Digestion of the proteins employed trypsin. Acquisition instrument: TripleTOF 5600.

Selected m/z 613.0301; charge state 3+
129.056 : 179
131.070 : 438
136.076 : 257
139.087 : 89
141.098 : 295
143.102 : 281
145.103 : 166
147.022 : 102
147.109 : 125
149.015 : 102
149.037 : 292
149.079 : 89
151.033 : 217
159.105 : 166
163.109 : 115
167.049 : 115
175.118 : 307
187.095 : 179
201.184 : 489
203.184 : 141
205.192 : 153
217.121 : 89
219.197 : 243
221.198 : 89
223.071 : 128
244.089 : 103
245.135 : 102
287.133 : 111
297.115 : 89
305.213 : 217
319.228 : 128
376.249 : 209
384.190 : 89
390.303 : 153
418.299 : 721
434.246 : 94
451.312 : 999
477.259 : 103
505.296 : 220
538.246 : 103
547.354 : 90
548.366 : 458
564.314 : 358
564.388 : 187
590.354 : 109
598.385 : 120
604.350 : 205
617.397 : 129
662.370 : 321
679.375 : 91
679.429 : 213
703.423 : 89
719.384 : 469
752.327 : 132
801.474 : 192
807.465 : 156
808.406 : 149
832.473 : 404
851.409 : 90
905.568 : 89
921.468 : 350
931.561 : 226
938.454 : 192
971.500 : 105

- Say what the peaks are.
  m/z 305.21: tag ion
m/z 376.25: b1
m/z 451.31: y1
m/z 505.30: b2
m/z 604.35: b3
m/z 679.43: y3
m/z 719.38: b4
m/z 832.47: b5

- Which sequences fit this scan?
  (itraq8)-AEVDLVVQDLK(itraq8), very likely, 90%

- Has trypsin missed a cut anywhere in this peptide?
  None.

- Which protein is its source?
  Selenocysteine lyase (SCLY, Q96I15), residues 425 to 435.